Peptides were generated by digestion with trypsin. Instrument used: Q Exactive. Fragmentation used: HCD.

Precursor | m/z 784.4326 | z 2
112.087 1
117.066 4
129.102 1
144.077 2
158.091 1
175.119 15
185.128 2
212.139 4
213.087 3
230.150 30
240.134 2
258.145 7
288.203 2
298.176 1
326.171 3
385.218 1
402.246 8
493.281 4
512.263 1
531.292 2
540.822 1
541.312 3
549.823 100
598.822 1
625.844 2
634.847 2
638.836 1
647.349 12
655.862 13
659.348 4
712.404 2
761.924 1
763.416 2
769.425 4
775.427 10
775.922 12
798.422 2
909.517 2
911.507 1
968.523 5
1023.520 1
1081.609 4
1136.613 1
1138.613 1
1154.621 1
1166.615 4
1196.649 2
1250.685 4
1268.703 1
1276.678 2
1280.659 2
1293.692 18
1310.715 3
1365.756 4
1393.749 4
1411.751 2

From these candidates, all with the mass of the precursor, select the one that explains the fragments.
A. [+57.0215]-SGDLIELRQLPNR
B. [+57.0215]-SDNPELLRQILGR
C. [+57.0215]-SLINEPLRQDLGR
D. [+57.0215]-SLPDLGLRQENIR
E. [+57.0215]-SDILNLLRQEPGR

Option: D; peptide: [+57.0215]-SLPDLGLRQENIR.

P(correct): 0.90
Ion assignments: imm(R-NH3) 112.087, a1 117.066, y1-NH3 158.091, y1 175.119, PD internal 213.087, a2 230.150, b2-H2O 240.134, b2 258.145, y2 288.203, LPD internal 326.171, y3-NH3 385.218, y3 402.246, y8++ 493.281, y4 531.292, y9-H2O++ 540.822, y9-NH3++ 541.312, y9++ 549.823, y10-NH3++ 598.822, y11-NH3++ 647.349, y11++ 655.862, y5 659.348, y12++ 712.404, precursor-H2O++ 775.427, precursor-NH3++ 775.922, y6-NH3 798.422, b8 909.517, y7-NH3 911.507, y8-NH3 968.523, y9-NH3 1081.609, b10 1166.615, y10-NH3 1196.649, b11 1280.659, y11-NH3 1293.692, y11 1310.715, a12 1365.756, b12 1393.749